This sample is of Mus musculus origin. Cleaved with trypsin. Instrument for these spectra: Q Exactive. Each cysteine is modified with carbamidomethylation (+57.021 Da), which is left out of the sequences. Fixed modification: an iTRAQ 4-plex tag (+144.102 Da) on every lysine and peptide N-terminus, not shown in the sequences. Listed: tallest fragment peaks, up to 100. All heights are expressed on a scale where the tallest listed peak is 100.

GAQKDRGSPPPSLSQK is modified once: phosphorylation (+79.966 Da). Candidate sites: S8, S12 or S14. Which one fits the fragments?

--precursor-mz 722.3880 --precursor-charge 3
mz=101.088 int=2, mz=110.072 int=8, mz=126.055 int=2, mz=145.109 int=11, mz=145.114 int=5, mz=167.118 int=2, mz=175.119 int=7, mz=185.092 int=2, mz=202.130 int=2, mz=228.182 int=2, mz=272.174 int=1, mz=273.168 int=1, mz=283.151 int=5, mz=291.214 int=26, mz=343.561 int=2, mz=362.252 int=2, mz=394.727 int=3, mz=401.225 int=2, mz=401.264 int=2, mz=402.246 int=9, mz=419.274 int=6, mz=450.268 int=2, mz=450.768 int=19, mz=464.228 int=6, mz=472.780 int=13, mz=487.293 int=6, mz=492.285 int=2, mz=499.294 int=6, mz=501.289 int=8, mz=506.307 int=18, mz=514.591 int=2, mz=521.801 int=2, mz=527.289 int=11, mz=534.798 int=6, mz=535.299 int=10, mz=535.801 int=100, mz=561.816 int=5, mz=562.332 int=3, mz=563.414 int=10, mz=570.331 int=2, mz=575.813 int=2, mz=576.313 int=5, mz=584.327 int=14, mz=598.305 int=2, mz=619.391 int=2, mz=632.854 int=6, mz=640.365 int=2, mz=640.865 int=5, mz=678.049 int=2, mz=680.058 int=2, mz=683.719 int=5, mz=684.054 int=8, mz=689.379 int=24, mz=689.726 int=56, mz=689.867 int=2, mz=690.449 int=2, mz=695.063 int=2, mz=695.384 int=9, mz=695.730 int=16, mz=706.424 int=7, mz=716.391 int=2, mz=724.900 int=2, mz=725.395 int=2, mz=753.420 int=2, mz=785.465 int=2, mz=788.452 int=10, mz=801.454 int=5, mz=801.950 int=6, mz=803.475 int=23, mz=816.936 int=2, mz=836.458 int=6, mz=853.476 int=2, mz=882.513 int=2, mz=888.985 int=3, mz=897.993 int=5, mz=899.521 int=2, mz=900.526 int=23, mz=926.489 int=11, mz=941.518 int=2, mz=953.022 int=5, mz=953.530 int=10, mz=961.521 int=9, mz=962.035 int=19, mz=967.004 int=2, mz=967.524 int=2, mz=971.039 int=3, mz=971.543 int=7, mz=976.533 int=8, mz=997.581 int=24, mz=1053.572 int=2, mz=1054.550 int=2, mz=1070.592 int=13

site: S8 | peptide: GAQKDRGS(ph)PPPSLSQK. Modification at S8 explains y6+ at 803.475, y7+ at 900.526 and y8+ at 997.581; modification at S12 does not. The ions y6+ at 803.475, y7+ at 900.526 and y8+ at 997.581 fit S8 and not S14.

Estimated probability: 99%
Explained peaks:
291.214  y1+
419.274  y2+
506.307  y3+
619.391  y4+
706.424  y5+
803.475  y6+
402.246  y6++
900.526  y7+
450.768  y7++
997.581  y8+
499.294  y8++
202.130  b1+
273.168  b2+
401.225  b3+
788.452  b5+
394.727  b5++
472.780  b6++
501.289  b7++
401.264  y2-H2O+
785.465  y6-H2O+
882.513  y7-H2O+
640.365  y11-H3PO4++
492.285  b7-H2O++
1070.592  b8-H3PO4+
535.801  b8-H3PO4++
584.327  b9-H3PO4++
632.854  b10-H3PO4++
724.900  b12-H3PO4++
888.985  b15-H3PO4++
689.726  prec-H3PO4+++
716.391  prec-H2O+++
185.092  int PS
145.109  whole tag
725.395  b12-H3PO4++ isotope